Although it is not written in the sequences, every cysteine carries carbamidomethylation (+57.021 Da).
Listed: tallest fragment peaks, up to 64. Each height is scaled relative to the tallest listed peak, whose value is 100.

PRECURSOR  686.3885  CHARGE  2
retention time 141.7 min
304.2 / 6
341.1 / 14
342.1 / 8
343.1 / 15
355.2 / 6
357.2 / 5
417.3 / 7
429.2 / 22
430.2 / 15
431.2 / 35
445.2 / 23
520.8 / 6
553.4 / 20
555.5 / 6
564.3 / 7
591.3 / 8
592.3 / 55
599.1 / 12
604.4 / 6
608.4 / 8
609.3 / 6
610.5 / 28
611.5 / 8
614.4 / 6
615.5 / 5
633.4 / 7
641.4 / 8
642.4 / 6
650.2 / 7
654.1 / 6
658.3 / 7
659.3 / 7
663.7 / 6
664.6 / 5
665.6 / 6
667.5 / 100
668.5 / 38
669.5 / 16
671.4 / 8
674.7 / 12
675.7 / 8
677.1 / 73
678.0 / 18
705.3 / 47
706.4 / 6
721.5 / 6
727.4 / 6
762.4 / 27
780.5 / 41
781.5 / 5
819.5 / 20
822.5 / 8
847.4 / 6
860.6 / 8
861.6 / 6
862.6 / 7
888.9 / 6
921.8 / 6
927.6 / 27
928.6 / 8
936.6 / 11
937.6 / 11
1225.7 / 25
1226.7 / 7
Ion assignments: y7 at 667.5, parent-H2O^2 at 677.1, b5 at 592.3, b6 at 705.3, y8 at 780.5, y7 13C at 668.5, y6 at 610.5, b7 at 762.4, y9 at 927.6, b12 at 1225.7, b4 at 445.2, y5 at 553.4, b8 at 819.5, y6 13C at 611.5, y9 13C at 928.6, b12 13C at 1226.7, a4 at 417.3, a5 at 564.3, b6 13C at 706.4, a3 at 304.2, y10^2 at 520.8, y8 13C at 781.5
Candidate sequences:
1) (pyro)-QGYIFLGGPPLVK | 99%
Modified residues: cyclisation to pyroglutamate on the N-terminus; Molecular formula: C68H102N14O16; Mass error: +1.9 ppm; Share of listed intensity explained: 60%; Cleavages seen: 7 of 12; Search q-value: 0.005; Neutral mass: 1370.762 Da; Stretches of unproven order: Q1-Y3, P9-V12

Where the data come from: The sample was taken from Magallana gigas. Experimental condition: material: gill mitochondria; extract: phosphoprotein-enriched mitochondrial proteins. Digestion protease: trypsin. Fragmentation: CID. The fragment scans are low resolution (about ±0.5 m/z).